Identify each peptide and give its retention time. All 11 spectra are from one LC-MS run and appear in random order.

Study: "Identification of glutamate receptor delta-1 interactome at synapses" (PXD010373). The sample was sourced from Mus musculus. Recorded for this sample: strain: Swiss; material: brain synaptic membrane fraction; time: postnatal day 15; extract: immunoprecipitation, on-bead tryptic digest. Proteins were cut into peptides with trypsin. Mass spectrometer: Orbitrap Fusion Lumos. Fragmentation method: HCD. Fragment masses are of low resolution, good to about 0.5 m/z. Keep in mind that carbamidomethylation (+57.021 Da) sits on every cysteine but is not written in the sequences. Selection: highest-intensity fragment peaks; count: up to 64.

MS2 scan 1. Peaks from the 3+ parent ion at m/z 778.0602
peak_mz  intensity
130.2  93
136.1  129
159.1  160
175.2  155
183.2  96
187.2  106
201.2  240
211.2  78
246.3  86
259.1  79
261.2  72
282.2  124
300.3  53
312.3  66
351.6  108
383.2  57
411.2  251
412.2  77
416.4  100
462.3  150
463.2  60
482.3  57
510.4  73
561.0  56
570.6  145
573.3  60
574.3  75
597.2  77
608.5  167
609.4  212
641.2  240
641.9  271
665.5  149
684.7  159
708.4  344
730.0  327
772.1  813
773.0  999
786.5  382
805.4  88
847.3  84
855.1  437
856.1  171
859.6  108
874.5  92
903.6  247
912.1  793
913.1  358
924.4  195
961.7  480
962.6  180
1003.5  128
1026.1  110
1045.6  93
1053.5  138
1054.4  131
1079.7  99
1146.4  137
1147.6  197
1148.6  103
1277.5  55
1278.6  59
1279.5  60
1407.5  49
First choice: [Gln->pyro-Glu]-QVAEVNHLEQQLEEANSVRR (prob. 99%)
Peak assignments:
y1: 175.2
y4++: 259.1
y6++: 351.6
y7++: 416.4
y11++: 665.5
y12++: 730.0
y13++: 786.5
y14++: 855.1
y14+++: 570.6
y15++: 912.1
y15+++: 608.5
y16++: 961.7
y17++: 1026.1
y17+++: 684.7
y18+++: 708.4
b2: 211.2
b3: 282.2
b4: 411.2
b5: 510.4
b8: 874.5
b9: 1003.5
b19++: 1079.7
a2: 183.2
a4: 383.2
a5: 482.3
precursor-H2O+++: 772.1
Recorded at 70.0 min

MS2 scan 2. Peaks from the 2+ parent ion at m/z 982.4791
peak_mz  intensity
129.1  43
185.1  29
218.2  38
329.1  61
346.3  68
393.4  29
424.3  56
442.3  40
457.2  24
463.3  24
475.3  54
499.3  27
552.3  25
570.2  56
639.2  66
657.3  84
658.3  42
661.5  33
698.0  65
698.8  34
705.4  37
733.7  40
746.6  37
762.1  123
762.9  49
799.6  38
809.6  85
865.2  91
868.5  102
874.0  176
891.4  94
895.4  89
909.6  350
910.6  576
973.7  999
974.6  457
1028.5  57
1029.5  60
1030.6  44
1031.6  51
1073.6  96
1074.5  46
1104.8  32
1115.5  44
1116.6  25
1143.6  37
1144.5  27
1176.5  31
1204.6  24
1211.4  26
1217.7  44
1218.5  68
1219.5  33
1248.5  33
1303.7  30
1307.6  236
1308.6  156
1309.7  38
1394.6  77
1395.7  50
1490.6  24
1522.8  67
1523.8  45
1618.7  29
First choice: GSPSLGASPHHSSTGEEKAK (prob. 99%)
Peak assignments:
y2: 218.2
y3: 346.3
y4: 475.3
y10: 1073.6
y12: 1307.6
y13: 1394.6
y13++: 698.0
y15: 1522.8
y15++: 762.1
y18++: 910.6
b4: 329.1
b5: 442.3
b6: 499.3
b7: 570.2
b8: 657.3
b10: 891.4
b11: 1028.5
b12: 1115.5
b14: 1303.7
b18++: 874.0
b19++: 909.6
y1-H2O: 129.1
y4-H2O: 457.2
b5-H2O: 424.3
b7-H2O: 552.3
b8-H2O: 639.2
precursor-H2O++: 973.7
b8 isotope: 658.3
y10 isotope: 1074.5
b12 isotope: 1116.6
y12 isotope: 1308.6
y13 isotope: 1395.7
y15 isotope: 1523.8
Recorded at 14.8 min

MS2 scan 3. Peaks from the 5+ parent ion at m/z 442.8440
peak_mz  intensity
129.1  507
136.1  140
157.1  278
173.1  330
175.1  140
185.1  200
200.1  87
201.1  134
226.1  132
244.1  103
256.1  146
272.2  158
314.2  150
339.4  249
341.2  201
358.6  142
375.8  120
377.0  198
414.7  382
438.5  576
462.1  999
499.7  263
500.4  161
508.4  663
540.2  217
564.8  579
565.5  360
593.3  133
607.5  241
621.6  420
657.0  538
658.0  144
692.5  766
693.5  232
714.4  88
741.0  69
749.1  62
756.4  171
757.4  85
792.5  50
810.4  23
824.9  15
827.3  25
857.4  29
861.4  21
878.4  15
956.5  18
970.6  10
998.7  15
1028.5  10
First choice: KAPQDSSLAAILHQHQGRPR (prob. 99%)
Peak assignments:
y1: 175.1
y2: 272.2
y6++: 375.8
y7: 878.4
y8++: 508.4
y9++: 564.8
y10++: 621.6
y11++: 657.0
y11+++: 438.5
y12++: 692.5
y12+++: 462.1
y13++: 749.1
y14++: 792.5
b2: 200.1
b5: 540.2
b6++: 314.2
b7: 714.4
y1-H2O: 157.1
y7-NH3: 861.4
b8-NH3: 810.4
Recorded at 27.8 min

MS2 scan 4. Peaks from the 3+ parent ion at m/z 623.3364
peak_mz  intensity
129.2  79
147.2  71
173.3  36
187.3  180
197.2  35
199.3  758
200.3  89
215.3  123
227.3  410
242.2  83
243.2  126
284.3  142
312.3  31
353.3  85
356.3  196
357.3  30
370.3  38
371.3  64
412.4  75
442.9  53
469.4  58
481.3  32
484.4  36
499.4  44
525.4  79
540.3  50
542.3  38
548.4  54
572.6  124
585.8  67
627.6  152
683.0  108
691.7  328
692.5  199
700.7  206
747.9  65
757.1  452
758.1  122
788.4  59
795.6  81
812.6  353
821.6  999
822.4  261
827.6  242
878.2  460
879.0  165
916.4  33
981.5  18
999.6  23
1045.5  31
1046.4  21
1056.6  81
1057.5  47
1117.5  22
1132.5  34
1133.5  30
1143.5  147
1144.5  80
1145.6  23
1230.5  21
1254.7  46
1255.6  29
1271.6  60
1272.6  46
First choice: ILELQQSGDMDILKHK (prob. 99%)
Peak assignments:
y1: 147.2
y2: 284.3
y3: 412.4
y4: 525.4
y7++: 442.9
y8: 999.6
y9: 1056.6
y9+++: 353.3
y10: 1143.5
y10++: 572.6
y11: 1271.6
y12++: 700.7
y13++: 757.1
y14++: 821.6
y15++: 878.2
b2: 227.3
b3: 356.3
b4: 469.4
b7: 812.6
b11: 1230.5
y1-H2O: 129.2
y8-H2O: 981.5
y11-H2O++: 627.6
b7-NH3: 795.6
a2: 199.3
b3 isotope: 357.3
y9 isotope: 1057.5
y10 isotope: 1144.5
y11 isotope: 1272.6
Recorded at 51.9 min

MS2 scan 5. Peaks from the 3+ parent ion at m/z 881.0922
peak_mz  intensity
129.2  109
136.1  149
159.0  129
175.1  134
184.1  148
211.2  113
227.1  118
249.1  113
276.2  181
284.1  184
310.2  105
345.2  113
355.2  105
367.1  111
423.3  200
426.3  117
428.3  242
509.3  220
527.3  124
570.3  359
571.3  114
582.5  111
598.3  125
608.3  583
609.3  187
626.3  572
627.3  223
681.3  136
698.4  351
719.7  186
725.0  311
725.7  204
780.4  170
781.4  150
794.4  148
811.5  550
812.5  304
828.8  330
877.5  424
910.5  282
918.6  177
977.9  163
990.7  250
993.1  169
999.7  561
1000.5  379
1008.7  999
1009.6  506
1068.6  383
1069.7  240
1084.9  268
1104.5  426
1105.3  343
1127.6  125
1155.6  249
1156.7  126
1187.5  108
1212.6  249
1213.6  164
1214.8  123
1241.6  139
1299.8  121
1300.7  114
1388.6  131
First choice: AAGPETVPGEMGTGSSGSGTVLQFFTR (prob. 99%)
Peak assignments:
y1: 175.1
y2: 276.2
y3: 423.3
y4: 570.3
y5: 698.4
y6: 811.5
y7: 910.5
y9: 1068.6
y10: 1155.6
y11: 1212.6
y12: 1299.8
y20++: 1008.7
b5: 426.3
b6: 527.3
b7: 626.3
b9: 780.4
y6-NH3: 794.4
b6-H2O: 509.3
b7-H2O: 608.3
a7: 598.3
y4 isotope: 571.3
b7-H2O isotope: 609.3
b7 isotope: 627.3
y6 isotope: 812.5
y9 isotope: 1069.7
y10 isotope: 1156.7
y11 isotope: 1213.6
y12 isotope: 1300.7
Recorded at 89.7 min

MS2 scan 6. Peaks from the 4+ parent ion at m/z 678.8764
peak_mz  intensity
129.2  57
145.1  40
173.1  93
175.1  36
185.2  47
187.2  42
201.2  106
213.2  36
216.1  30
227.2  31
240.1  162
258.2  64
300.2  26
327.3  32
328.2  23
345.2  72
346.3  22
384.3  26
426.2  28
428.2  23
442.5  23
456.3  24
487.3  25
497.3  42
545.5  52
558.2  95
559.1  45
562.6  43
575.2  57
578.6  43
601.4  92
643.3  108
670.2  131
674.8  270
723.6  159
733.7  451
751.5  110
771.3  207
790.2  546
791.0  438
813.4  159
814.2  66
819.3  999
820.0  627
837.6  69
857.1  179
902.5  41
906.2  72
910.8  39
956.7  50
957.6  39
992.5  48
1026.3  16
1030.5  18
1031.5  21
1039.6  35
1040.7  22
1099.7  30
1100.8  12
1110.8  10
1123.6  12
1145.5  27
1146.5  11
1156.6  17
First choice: GSLSGLSQATHTAVVSKPREFASLIR (prob. 99%)
Peak assignments:
y1: 175.1
y3++: 201.2
y13++: 751.5
y15++: 837.6
y16++: 906.2
y17++: 956.7
y20++: 1099.7
y20+++: 733.7
y21+++: 771.3
y22+++: 790.2
y23+++: 819.3
y24+++: 857.1
b2: 145.1
b3: 258.2
b4: 345.2
b4++: 173.1
b10: 902.5
b11: 1039.6
b3-H2O: 240.1
b4-H2O: 327.3
b6-H2O: 497.3
b17++ or y23-H2O+++: 813.4
b11 isotope: 1040.7
Recorded at 54.7 min

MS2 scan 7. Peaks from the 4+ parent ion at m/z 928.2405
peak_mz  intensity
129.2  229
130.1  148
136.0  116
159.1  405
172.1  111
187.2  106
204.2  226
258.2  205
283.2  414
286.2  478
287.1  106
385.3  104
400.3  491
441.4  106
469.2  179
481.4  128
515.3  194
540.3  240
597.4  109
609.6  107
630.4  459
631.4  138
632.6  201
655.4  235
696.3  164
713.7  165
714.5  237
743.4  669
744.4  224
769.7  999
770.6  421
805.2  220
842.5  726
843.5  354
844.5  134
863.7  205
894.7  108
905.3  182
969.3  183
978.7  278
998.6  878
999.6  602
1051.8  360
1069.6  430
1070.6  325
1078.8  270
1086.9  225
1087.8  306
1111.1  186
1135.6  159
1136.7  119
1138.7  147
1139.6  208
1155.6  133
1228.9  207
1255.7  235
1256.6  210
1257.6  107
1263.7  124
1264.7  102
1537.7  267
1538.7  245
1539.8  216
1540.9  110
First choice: VWVNGVKPGVVQYLGETQFAPGQWAGVVLDDPVGK (prob. 99%)
Peak assignments:
y2: 204.2
y4: 400.3
y5: 515.3
y6: 630.4
y7: 743.4
y8: 842.5
y10: 998.6
y11: 1069.6
y12: 1255.7
y15: 1537.7
y15++: 769.7
y16++: 805.2
b2: 286.2
b3: 385.3
b6: 655.4
b9++: 469.2
b12: 1263.7
b12++: 632.6
b16++: 863.7
b19++: 1051.8
b20++: 1086.9
y1-H2O: 129.2
y2-NH3: 187.2
b4-H2O: 481.4
a2 or y5++: 258.2
b11 or b21++: 1135.6
imm. Y: 136.0
imm. W: 159.1
y6 isotope: 631.4
y7 isotope: 744.4
y8 isotope: 843.5
y10 isotope: 999.6
y11 isotope: 1070.6
y12 isotope: 1256.6
b12 isotope: 1264.7
y15 isotope: 1538.7
Recorded at 103.6 min

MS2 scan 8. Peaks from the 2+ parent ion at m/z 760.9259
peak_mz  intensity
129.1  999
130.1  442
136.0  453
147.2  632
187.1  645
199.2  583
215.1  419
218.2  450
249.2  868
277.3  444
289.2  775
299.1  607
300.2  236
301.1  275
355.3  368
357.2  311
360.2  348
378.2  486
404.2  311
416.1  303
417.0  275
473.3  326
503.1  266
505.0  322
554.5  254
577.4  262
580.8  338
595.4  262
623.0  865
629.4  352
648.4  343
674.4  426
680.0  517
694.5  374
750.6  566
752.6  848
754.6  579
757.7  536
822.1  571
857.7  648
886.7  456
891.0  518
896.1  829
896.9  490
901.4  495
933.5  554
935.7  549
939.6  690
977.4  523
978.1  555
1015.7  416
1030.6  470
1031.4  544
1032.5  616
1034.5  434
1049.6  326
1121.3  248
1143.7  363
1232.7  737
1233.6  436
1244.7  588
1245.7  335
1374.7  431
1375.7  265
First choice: YITISGNRVIDAAK (prob. 99%)
Peak assignments:
y1: 147.2
y2: 218.2
y3: 289.2
y4: 404.2
y8: 886.7
y10: 1030.6
y11: 1143.7
y12: 1244.7
y12++: 623.0
b2: 277.3
b3: 378.2
b9++: 503.1
b11: 1232.7
b13: 1374.7
y1-H2O: 129.1
b3-H2O: 360.2
b4-H2O: 473.3
a2: 249.2
b11 isotope: 1233.6
y12 isotope: 1245.7
b13 isotope: 1375.7
Recorded at 40.9 min

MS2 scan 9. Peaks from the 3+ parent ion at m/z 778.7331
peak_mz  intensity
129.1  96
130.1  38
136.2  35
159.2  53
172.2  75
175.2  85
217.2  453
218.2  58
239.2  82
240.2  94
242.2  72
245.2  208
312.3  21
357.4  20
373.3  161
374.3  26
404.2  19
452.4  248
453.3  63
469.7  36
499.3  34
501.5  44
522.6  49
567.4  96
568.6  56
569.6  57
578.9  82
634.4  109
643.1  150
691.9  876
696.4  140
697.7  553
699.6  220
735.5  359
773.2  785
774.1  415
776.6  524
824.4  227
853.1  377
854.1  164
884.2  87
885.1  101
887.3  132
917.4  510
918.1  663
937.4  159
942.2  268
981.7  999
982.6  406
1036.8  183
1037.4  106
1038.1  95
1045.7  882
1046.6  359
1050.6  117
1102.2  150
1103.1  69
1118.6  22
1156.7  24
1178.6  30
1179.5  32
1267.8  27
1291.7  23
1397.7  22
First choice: MLQKEQERLQLLQEDYNR (prob. 99%)
Peak assignments:
y1: 175.2
y3: 452.4
y4: 567.4
y5: 696.4
y6: 824.4
y7: 937.4
y8: 1050.6
y9: 1178.6
y10: 1291.7
y13++: 853.1
y14++: 917.4
y15++: 981.7
y16++: 1045.7
y16+++: 697.7
y17++: 1102.2
y17+++: 735.5
b2: 245.2
b3: 373.3
b4: 501.5
b7: 887.3
b8++: 522.6
b9: 1156.7
b9++: 578.9
b10++: 643.1
b11: 1397.7
b11++: 699.6
b15++: 942.2
y16-H2O++: 1036.8
b10-NH3: 1267.8
a2: 217.2
precursor-H2O+++: 773.2
imm. Y: 136.2
b3 isotope: 374.3
y3 isotope: 453.3
Recorded at 44.0 min

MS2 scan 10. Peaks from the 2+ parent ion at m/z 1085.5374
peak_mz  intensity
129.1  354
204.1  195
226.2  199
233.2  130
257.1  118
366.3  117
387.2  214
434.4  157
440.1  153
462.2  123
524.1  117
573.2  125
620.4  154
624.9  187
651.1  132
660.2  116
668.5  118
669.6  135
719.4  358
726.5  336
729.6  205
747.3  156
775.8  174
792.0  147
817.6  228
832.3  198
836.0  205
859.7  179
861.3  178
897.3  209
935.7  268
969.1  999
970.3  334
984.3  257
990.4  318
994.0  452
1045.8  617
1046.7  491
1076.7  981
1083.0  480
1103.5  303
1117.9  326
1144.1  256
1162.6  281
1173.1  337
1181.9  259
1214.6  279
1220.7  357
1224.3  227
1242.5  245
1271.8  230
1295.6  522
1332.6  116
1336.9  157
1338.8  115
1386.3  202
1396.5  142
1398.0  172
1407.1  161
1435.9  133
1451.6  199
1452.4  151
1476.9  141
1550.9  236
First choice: TERHHLFSNITDVWEASK (prob. 99%)
Peak assignments:
y4: 434.4
y5: 620.4
y6: 719.4
y8: 935.7
y10: 1162.6
y12: 1396.5
b3: 387.2
b4: 524.1
b11: 1336.9
b12: 1451.6
b12++: 726.5
b13: 1550.9
b16++: 969.1
y1-H2O: 129.1
b8-H2O: 990.4
precursor-H2O++: 1076.7
b12 isotope: 1452.4
Recorded at 51.0 min

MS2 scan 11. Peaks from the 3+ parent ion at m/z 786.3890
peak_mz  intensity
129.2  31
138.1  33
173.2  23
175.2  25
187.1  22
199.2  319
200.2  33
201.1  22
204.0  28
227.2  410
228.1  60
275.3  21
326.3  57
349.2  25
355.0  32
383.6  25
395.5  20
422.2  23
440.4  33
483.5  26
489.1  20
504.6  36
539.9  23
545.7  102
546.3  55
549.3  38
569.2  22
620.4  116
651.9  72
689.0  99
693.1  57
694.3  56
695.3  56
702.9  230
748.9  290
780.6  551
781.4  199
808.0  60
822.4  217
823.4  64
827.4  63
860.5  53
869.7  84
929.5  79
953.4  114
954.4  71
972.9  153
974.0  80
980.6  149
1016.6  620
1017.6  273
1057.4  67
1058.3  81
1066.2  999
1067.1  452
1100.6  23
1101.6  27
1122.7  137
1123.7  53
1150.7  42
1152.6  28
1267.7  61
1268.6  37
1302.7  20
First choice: ILVSSSRPQSPDHMSDASISSR (prob. 99%)
Peak assignments:
y3: 349.2
y5: 549.3
y5++: 275.3
y6: 620.4
y8: 822.4
y9: 953.4
y10++: 545.7
y12: 1302.7
y12++: 651.9
y15++: 808.0
y17++: 929.5
y18++: 972.9
y19++: 1016.6
y20++: 1066.2
y21++: 1122.7
y21+++: 748.9
b2: 227.2
b3: 326.3
b11: 1152.6
b12: 1267.7
b13++: 702.9
b16++: 869.7
a2: 199.2
precursor-H2O+++: 780.6
y8 isotope: 823.4
y9 isotope: 954.4
b12 isotope: 1268.6
Recorded at 32.9 min